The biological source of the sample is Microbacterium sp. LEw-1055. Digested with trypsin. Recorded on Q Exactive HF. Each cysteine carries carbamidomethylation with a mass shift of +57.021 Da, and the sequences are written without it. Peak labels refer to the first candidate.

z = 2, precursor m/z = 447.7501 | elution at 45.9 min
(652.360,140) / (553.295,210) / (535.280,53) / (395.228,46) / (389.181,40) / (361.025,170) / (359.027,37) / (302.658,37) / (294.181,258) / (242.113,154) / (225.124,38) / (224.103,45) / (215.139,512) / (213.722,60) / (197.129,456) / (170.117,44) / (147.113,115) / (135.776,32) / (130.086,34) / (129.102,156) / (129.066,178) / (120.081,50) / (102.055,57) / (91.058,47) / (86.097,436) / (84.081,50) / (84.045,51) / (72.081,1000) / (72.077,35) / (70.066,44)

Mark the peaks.
147.113	y1
294.181	y2
395.228	y3
553.295	y5
652.360	y6
129.102	y1-H2O
130.086	y1-NH3
535.280	y5-H2O
225.124	b2-H2O
102.055	a1
215.139	a2
72.081	immonium V
84.045	immonium E-H2O
84.081	immonium K-NH3
86.097	immonium L/I
120.081	immonium F

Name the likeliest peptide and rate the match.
{"EIVGTTFK": "very strong, 99%"}